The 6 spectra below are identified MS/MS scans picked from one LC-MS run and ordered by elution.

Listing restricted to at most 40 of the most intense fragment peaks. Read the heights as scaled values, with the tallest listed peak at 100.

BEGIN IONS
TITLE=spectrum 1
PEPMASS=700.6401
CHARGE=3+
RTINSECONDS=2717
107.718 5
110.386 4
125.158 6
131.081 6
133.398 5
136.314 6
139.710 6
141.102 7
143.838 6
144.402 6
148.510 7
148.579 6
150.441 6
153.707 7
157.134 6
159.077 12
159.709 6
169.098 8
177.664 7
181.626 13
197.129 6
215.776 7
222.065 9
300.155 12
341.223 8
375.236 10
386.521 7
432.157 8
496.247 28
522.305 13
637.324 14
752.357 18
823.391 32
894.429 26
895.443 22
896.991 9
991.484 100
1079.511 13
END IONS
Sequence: TGSSSSGETNNSPAADDFVTR
Posterior probability: 90%
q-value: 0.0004
Peak identities: y_3 (375.236) | y_4 (522.305) | y_5 (637.324) | y_6 (752.357) | y_7 (823.391) | y_8 (894.429) | y_9 (991.484) | y_9²⁺ (496.247) | b_2 (159.077) | a_2 (131.081) | int. PA-CO (141.102) | int. PA (169.098)

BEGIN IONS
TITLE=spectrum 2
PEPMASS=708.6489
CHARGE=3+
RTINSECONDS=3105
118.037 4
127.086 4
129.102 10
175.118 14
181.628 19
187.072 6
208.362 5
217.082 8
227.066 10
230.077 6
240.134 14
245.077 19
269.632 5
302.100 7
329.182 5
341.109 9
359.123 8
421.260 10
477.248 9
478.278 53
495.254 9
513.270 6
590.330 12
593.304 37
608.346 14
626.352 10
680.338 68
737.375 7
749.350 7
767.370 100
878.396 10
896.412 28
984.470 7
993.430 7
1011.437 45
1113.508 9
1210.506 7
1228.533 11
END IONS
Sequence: EKGPTLEDGGEDESSDGFVR
Posterior probability: 99%
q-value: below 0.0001
Peak identities: y_1 (175.118) | y_3 (421.260) | y_4 (478.278) | y_5 (593.304) | y_6 (680.338) | y_7 (767.370) | y_8 (896.412) | y_9 (1011.437) | b_5 (513.270) | b_6 (626.352) | b_10 (984.470) | b_11 (1113.508) | b_12 (1228.533) | y_7-H2O (749.350) | y_8-H2O (878.396) | y_9-H2O (993.430) | b_2-H2O (240.134) | b_5-H2O (495.254) | b_6-H2O (608.346) | int. GE (187.072) | int. ES (217.082) | int. ED-H2O (227.066) | int. DGG (230.077) | int. ED (245.077) | int. EDG (302.100) | int. EDGG (359.123)

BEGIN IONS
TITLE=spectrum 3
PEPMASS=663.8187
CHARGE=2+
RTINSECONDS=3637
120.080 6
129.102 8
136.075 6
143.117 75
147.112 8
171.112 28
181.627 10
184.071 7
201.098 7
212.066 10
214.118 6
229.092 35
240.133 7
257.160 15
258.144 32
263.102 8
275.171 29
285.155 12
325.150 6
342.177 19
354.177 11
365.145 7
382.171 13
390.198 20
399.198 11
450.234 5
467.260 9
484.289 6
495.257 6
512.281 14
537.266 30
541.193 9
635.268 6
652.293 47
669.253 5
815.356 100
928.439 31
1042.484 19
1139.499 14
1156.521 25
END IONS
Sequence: AVNNLYDFDQK
Posterior probability: 99%
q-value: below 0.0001
Peak identities: y_1 (147.112) | y_2 (275.171) | y_3 (390.198) | y_4 (537.266) | y_5 (652.293) | y_6 (815.356) | y_7 (928.439) | y_8 (1042.484) | y_9 (1156.521) | b_2 (171.112) | b_3 (285.155) | b_4 (399.198) | b_5 (512.281) | y_1-H2O (129.102) | y_2-NH3 (258.144) | y_5-NH3 (635.268) | y_9-NH3 (1139.499) | b_4-NH3 (382.171) | b_5-NH3 (495.257) | a_2 (143.117) | a_3 (257.160) | a_5 (484.289) | int. NN-CO (201.098) | int. VN (214.118) | int. NN (229.092) | int. DF (263.102) | int. NNL (342.177) | int. YDFD (541.193) | Imm-F (120.080) | Imm-Y (136.075)

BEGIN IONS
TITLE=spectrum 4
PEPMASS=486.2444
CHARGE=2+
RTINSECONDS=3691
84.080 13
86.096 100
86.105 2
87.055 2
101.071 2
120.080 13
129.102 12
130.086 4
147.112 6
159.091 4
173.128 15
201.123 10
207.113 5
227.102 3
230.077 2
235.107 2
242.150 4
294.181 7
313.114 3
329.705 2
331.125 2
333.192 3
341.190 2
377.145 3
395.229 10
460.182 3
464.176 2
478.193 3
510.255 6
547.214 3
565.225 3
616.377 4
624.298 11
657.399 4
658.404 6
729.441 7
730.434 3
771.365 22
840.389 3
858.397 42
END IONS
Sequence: ISFNDTFK
Posterior probability: 99%
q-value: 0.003
Peak identities: y_1 (147.112) | y_2 (294.181) | y_3 (395.229) | y_4 (510.255) | y_5 (624.298) | y_6 (771.365) | y_7 (858.397) | b_2 (201.123) | y_1-H2O (129.102) | y_1-NH3 (130.086) | y_7-H2O (840.389) | a_2 (173.128) | int. SF-CO (207.113) | int. ND (230.077) | int. SF (235.107) | int. NDT-H2O (313.114) | int. NDT (331.125) | int. FND (377.145) | int. SFND (464.176) | int. FNDT (478.193) | Imm-K-NH3 (84.080) | Imm-L/I (86.096) | Imm-N (87.055) | Imm-F (120.080)

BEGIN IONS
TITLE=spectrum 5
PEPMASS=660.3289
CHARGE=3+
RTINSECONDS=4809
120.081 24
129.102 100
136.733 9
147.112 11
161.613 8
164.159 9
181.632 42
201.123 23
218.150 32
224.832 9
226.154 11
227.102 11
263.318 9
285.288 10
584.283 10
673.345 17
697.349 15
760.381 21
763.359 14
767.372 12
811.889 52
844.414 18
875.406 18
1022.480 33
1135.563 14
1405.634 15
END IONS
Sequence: DLKPENFLFDSPKDDAK
Posterior probability: 99%
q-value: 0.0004
Peak identities: y_1 (147.112) | y_2 (218.150) | y_6 (673.345) | y_7 (760.381) | y_8 (875.406) | y_9 (1022.480) | y_10 (1135.563) | y_13²⁺ (763.359) | y_14²⁺ (811.889) | b_6 (697.349) | b_7 (844.414) | y_1-H2O (129.102) | a_2 (201.123) | int. KP (226.154) | int. PE (227.102) | Imm-F (120.081)

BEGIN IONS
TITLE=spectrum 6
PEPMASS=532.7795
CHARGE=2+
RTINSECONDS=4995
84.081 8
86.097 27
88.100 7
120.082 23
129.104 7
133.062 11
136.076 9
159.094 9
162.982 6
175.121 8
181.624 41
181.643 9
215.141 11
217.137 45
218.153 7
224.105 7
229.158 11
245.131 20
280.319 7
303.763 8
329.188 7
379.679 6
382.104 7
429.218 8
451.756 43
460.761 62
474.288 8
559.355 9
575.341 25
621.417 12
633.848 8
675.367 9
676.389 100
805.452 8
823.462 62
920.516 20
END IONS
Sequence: GSPFTTIWR
Posterior probability: 99%
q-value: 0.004
Peak identities: y_1 (175.121) | y_3 (474.288) | y_4 (575.341) | y_5 (676.389) | y_6 (823.462) | y_7 (920.516) | y_7²⁺ (460.761) | y_6-H2O (805.452) | y_7-H2O²⁺ (451.756) | b_3-H2O (224.105) | int. PF-CO (217.137) | int. PF (245.131) | Imm-L/I (86.097) | Imm-F (120.082) | Imm-W (159.094)

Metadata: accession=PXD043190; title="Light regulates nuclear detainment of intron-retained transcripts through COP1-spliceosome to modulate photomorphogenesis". The analysed material came from Arabidopsis thaliana. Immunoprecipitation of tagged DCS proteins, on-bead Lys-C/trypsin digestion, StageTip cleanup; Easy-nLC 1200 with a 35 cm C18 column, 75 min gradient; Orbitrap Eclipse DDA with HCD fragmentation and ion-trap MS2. Experimental condition: genotype: DCS1 overexpression (YFP tag); treatment: immunoprecipitation bait DCS1 (YFP tag). The peptides come from proteins digested with trypsin. The peptide ions were fragmented by HCD.